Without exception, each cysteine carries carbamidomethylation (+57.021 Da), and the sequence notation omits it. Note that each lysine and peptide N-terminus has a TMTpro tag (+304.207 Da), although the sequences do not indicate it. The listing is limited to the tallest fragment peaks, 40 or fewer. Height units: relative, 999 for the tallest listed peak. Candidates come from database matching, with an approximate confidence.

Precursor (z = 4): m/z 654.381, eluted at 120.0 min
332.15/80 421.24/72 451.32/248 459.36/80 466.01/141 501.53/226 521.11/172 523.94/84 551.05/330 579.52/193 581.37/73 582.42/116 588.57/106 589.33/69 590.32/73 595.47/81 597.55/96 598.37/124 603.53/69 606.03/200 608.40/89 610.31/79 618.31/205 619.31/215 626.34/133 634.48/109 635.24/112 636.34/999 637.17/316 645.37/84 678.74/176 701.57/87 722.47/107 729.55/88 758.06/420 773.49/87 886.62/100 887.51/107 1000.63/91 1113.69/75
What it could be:
#1 ITVVGVGAVGMACAISILM[Oxidation]K (fair)
#2 ITVVGVGAVGM[Oxidation]ACAISILMK (speculative)
The doubt is over which residue is modified.
Taxon: Homo sapiens; Observed mass: 2613.495 Da
Marked peaks for the first candidate: b11-H2O++ at 636.34 | y11++ at 758.06 | b9++ at 551.05 | y1 at 451.32 | b3 at 618.31 | b10++ at 579.52 | b7++ at 466.01 | y2 at 598.37 | y10++ at 729.55 | b11++ at 645.37 | y2-NH3 at 581.37 | a3 at 590.32

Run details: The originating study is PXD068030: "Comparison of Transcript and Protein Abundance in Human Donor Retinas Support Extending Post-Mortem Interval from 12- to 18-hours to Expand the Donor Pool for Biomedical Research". organism=Homo sapiens. Sample details: material: retina (macular punch inferior to fovea); mixed in multiplex: post-mortem interval 12 h and 18 h, 7 donors; fraction: high pH fraction 50% acetonitrile. Digestion was done with trypsin. Spectra were recorded on Orbitrap Eclipse using CID fragmentation. The fragment scans are low resolution (about ±0.5 m/z).